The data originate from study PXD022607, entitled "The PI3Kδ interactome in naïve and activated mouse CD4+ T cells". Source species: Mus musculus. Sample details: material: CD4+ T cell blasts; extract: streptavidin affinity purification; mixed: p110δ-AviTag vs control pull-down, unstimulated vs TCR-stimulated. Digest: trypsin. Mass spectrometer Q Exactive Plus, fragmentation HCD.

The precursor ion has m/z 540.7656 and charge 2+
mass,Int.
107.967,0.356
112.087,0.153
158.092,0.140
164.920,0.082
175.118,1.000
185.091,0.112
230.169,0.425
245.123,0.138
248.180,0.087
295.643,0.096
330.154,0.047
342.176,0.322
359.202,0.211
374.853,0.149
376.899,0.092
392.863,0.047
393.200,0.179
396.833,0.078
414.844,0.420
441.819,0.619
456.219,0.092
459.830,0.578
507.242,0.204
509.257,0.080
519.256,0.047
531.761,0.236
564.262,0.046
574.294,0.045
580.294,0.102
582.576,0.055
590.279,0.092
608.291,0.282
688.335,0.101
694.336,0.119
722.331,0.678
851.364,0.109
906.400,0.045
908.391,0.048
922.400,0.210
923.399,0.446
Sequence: [+229.1629]-M[+31.9898]NTNPSR (very likely)
Modified residues: a TMT 6/10/11-plex tag on the N-terminus and dioxidation on M1 | Calculated monoisotopic mass: 1079.5232 Da | Intensity explained: 55% | Backbone bonds with an ion: 5 of 6 | Measured neutral mass: 1079.517 Da
Interpreted peaks: 112.087 immonium R-NH3 | 158.092 y1-NH3 | 175.118 y1 | 185.091 PS internal | 230.169 whole tag | 245.123 y2-NH3 | 342.176 y3-NH3 | 359.202 y3 | 393.200 b1 | 456.219 y4-NH3 | 507.242 b2 | 531.761 precursor-H2O^2 | 574.294 y5 | 580.294 a3 | 590.279 b3-H2O | 608.291 b3 | 688.335 y6 | 694.336 a4 | 722.331 b4